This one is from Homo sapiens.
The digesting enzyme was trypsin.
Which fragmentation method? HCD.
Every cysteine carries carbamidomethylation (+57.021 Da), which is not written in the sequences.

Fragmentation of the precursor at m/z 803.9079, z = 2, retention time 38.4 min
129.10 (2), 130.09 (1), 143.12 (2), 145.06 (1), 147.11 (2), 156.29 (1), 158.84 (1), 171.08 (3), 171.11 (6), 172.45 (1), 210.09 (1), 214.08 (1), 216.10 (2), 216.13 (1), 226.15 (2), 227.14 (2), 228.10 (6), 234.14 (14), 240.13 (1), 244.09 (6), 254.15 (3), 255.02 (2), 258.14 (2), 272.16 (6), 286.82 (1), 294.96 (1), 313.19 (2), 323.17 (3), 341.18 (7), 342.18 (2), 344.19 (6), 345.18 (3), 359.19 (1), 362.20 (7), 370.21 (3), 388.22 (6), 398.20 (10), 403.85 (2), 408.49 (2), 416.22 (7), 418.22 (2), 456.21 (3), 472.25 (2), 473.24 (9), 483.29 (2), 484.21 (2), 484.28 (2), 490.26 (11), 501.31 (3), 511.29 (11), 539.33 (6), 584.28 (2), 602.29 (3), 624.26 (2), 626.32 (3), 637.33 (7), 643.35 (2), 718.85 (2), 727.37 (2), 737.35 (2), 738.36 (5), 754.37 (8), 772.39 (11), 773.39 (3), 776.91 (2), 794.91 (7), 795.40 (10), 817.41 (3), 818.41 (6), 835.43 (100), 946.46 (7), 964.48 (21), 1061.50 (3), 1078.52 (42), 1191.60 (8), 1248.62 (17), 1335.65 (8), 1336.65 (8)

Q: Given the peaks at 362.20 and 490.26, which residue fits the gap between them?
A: A gap of 128.06 fits glutamine (Q), residue mass 128.06.

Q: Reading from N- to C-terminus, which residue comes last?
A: Lysine, symbol K.

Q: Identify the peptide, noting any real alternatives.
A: LGTSGLNQ[Deamidated]PTFQQSK
Estimated confidence: high

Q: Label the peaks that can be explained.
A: 835.43 = y7 | 1078.52 = y9 | 964.48 = y8 | 1248.62 = y11 | 234.14 = y2 | 490.26 = y4 | 511.29 = b6-H2O | 772.39 = b8 | 398.20 = b5-H2O | 795.40 = prec-NH3++ | 473.24 = y4-NH3 | 754.37 = b8-H2O | 1336.65 = y12 M+1 | 1335.65 = y12 | 1191.60 = y10 | 946.46 = y8-H2O | 416.22 = b5 | 362.20 = y3 | 794.91 = prec-H2O++ | 341.18 = b4-H2O | 637.33 = y5 | 272.16 = b3 | 171.11 = b2 | 388.22 = a5 | 818.41 = y7-NH3 | 344.19 = y3-H2O | 244.09 = NQ[Deamidated] internal | 1061.50 = y9-NH3 | 817.41 = y7-H2O | 345.18 = y3-NH3 | 626.32 = b7-NH3 | 254.15 = b3-H2O | 643.35 = b7 | 147.11 = y1 | 718.85 = y13++ | 258.14 = SGL internal | 418.22 = y7++ | 143.12 = a2 | 472.25 = y4-H2O | 129.10 = y1-H2O | 216.10 = QS internal | 359.19 = b4 | 216.13 = y2-H2O | 130.09 = y1-NH3 | 240.13 = SGL-H2O internal | 145.06 = SG internal

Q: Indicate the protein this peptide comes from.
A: CCR4-NOT transcription complex subunit 1 (CNOT1, A5YKK6), residues 809 to 823.

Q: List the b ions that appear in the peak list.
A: b2, b3, b4, b5, b7 and b8.